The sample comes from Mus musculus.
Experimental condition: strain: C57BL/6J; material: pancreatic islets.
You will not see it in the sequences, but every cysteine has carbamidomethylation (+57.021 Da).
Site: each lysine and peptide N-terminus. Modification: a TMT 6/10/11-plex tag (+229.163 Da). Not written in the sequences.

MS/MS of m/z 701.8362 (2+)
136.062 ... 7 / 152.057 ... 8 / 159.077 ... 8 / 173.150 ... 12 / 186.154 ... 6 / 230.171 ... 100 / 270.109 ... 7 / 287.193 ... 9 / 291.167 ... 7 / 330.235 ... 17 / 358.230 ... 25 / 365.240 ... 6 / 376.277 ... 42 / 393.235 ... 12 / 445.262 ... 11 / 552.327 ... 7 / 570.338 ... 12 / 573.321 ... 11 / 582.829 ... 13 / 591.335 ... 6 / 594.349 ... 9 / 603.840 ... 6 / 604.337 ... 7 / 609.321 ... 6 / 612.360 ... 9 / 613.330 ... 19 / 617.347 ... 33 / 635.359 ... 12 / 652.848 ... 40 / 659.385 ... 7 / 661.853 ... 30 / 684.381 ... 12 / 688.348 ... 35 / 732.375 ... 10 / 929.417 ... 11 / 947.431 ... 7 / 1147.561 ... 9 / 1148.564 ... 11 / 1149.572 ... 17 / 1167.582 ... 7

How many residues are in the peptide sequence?
8 amino acid residues.

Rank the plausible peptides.
QSQDGS[Phospho]DK - 99%

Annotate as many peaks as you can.
230.171 → tag ion
376.277 → y1
652.848 → precursor-H3PO4²⁺
688.348 → b4
617.347 → y4-H3PO4
358.230 → b1
330.235 → a1
929.417 → b7-H3PO4
445.262 → b2
573.321 → b3
732.375 → y5-H3PO4

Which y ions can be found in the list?
y1.